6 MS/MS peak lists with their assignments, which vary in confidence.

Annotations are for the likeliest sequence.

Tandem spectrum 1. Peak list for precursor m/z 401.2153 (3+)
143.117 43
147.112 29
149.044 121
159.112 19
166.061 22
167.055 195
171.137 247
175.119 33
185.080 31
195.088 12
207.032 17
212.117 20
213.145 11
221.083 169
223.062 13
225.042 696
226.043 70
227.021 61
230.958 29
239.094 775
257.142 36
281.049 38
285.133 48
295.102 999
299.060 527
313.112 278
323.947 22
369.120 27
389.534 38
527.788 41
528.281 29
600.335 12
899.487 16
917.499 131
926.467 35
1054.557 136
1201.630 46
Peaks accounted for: no assignments
Peptide call: none found
Observed mass: 1200.624 Da

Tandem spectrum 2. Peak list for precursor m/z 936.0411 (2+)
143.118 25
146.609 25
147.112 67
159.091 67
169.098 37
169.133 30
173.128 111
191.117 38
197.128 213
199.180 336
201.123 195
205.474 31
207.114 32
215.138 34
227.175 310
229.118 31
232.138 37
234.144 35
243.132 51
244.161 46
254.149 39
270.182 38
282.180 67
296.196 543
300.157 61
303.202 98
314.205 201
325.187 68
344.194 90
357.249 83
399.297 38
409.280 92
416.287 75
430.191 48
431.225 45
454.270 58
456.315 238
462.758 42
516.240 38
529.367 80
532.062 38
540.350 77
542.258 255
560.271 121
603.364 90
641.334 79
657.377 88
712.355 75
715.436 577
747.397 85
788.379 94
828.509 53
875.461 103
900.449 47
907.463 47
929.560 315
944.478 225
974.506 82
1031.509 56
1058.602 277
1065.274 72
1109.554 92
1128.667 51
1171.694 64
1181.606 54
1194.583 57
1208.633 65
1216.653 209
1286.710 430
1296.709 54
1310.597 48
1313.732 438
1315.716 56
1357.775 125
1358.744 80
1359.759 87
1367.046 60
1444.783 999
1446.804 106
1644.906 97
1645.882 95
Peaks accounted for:
147.112	y1
173.128	internal LS-CO
197.128	internal TI-H2O
199.180	a2
201.123	internal LS
215.138	internal TI
227.175	b2
229.118	internal DI
243.132	internal IE
270.182	internal LK(+27.99)
296.196	b3-H2O
300.157	internal ADI
303.202	y2
314.205	b3
409.280	b4-H2O
416.287	y3
529.367	y4
715.436	y6
828.509	y7
929.560	y8
1058.602	y9
1171.694	y10
1286.710	y11
1357.775	y12
1444.783	y13
1644.906	y15
Peptide call: ILSISADIETIGEILK(+27.99)K
How sure: probable, 85%
Next best: ILSISADIETIGEILKK(+27.99) [unlikely, 5%]
Same sequence; the site is what is uncertain.
Chemical formula: C84H147N19O28
Bond coverage: 14 of 16
Organism: Homo sapiens
Observed mass: 1870.068 Da
Stretches of unproven order: G12-E13

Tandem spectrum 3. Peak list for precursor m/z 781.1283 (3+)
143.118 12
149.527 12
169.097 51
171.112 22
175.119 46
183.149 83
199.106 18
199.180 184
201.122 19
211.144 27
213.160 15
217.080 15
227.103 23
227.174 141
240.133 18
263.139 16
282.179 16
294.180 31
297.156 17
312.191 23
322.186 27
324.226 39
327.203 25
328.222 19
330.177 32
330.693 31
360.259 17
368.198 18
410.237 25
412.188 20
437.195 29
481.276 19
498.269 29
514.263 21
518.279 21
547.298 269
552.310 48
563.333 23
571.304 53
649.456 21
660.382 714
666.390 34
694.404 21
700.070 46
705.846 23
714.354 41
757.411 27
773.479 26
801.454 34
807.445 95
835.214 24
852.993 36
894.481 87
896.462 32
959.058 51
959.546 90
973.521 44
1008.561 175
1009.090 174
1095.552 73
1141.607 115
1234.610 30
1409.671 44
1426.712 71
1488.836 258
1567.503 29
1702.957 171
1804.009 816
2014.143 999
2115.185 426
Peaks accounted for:
171.112	internal TP-CO
175.119	y1
183.149	internal PI-CO
199.106	internal TP
199.180	a2
211.144	internal PI
217.080	internal SE
227.174	b2
294.180	internal LTP-H2O
312.191	internal LTP
328.222	b3
694.404	y12++
801.454	y14++
959.058	y17++
1488.836	y13
1702.957	y15
1804.009	y16
2014.143	y18
2115.185	y19
Peptide call: LLTPITTLTSEQIQK(+14.02)LLASTR
How sure: unlikely, 30%
Next best: LLTPITTLTSE(+14.02)QIQKLLASTR [unlikely, 5%]; none of these [likely, 65%]
Same sequence; the site is what is uncertain.
Observed mass: 2340.363 Da

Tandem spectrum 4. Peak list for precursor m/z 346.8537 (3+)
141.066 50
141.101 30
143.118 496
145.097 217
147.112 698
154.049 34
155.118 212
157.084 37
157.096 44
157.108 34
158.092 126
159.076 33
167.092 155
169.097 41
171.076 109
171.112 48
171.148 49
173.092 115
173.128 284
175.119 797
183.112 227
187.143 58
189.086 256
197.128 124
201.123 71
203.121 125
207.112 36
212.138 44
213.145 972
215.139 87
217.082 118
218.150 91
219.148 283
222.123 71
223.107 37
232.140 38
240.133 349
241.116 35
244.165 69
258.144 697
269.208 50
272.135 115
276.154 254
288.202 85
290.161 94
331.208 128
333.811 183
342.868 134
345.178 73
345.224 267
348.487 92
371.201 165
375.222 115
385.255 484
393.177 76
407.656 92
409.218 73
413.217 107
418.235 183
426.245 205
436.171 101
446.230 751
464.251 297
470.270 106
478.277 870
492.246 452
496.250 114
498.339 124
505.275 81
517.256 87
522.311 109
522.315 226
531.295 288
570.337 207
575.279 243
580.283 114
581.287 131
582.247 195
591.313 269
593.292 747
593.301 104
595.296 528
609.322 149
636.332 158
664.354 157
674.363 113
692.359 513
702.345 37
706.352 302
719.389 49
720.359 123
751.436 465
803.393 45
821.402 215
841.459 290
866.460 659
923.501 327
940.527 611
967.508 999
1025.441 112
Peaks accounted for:
145.097	a2
147.112	y1
173.092	b2
258.144	y2-H2O
276.154	y2
345.178	internal DK(+14.02)S
375.222	y3
492.246	internal DK(+14.02)SF
517.256	b5
591.313	y5-H2O
609.322	y5
751.436	y6
866.460	y7
967.508	y8
Peptide call: ATDK(+14.02)SFVEK
How sure: likely, 80%
Next best: ATDKTFVEK [unlikely, 5%]
The fragments do not clearly separate these candidates.
Observed mass: 1037.539 Da

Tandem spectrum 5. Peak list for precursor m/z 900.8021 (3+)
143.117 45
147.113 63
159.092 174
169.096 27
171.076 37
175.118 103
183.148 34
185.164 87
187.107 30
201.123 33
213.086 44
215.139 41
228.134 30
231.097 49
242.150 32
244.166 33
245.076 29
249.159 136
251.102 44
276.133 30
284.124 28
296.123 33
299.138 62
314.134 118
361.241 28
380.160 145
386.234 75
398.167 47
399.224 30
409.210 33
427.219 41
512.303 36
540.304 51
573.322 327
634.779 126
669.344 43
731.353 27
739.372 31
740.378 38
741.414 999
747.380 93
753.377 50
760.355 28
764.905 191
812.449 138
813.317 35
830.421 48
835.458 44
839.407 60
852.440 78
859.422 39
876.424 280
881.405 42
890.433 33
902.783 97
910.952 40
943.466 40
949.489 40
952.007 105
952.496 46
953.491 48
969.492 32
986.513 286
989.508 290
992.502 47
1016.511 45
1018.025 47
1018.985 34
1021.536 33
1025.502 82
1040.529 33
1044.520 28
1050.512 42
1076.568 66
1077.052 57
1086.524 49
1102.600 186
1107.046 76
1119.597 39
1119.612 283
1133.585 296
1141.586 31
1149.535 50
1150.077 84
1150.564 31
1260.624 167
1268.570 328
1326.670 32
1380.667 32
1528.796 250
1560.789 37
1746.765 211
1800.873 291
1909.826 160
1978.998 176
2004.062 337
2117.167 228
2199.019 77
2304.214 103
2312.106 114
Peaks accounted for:
147.113	y1
159.092	W immonium
251.102	b2
284.124	internal APD
296.123	internal PDT-H2O
314.134	internal PDT
361.241	y3
380.160	b3-H2O
398.167	b3
427.219	internal PDTL
573.322	y5
741.414	y7
812.449	y8
952.007	y18++
969.492	y10-NH3
986.513	y10
1133.585	y11
1326.670	b11
1560.789	y15
2004.062	y19
2117.167	y20
Peptide call: YSFWLTTVK(+14.02)ADLQFSSAPAPDTLK
How sure: probable, 85%
Next best: none of these [unlikely, 15%]
Chemical formula: C127H190N28O37
Bond coverage: 14 of 23
Organism: Homo sapiens
Observed mass: 2699.384 Da
Stretches of unproven order: Y1-S2, T7-K9, A10-D11, L12-Q13, P18-A19, P20-D21, T22-L23

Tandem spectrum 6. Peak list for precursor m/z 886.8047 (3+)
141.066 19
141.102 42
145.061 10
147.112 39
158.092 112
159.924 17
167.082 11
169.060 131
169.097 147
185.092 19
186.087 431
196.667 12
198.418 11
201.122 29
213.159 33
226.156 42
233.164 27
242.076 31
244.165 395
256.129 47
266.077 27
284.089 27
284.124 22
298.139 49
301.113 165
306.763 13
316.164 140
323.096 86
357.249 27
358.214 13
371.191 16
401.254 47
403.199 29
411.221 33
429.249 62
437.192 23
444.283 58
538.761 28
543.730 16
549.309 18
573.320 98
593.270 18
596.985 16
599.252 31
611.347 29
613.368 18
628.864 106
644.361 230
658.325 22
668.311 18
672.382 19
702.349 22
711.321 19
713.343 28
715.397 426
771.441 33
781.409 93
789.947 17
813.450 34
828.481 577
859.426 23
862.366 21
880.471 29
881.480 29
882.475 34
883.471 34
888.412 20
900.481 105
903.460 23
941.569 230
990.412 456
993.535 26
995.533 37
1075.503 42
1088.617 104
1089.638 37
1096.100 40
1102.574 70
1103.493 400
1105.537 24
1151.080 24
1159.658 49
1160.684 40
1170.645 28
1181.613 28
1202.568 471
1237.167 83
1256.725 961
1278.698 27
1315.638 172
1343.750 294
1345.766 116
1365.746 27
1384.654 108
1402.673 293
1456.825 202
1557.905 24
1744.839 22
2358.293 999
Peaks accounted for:
141.102	internal PA-CO
147.112	y1
158.092	a2
167.082	internal SP-H2O
169.060	b2-NH3
169.097	internal PA
185.092	internal SP
186.087	b2
201.122	internal LS
213.159	internal IV
226.156	y2-H2O
244.165	y2
256.129	internal SPA
284.089	b3-NH3
284.124	internal ADP
298.139	internal PAE
301.113	b3
316.164	internal PAF
357.249	y3
403.199	internal SPAF
411.221	internal PAEL
429.249	internal PAFI
444.283	y4
573.320	y5
613.368	internal PAFILA
628.864	y12++
644.361	y6
672.382	y13++
711.321	b7
715.397	y7
828.481	y8
862.366	b8
941.569	y9
990.412	b9
1075.503	a10
1088.617	y10
1103.493	b10
1159.658	y11
1170.645	y22-H2O++
1202.568	b11
1237.167	y23++
1256.725	y12
1315.638	b12
1343.750	y13
1384.654	b13-H2O
1402.673	b13
1456.825	y14
2358.293	y22
Peptide call: NADPAELEQIVLSPAFILAAESLPK with a sodium ion in place of a proton (+21.982 Da); the site is not settled
How sure: probable, 90%
Organism: Homo sapiens
Observed mass: 2657.392 Da

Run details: The material is from Homo sapiens. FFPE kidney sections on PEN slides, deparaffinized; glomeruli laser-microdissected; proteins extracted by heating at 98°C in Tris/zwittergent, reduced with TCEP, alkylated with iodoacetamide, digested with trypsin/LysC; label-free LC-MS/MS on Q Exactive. Protease: trypsin. Mass spectrometer: Q Exactive.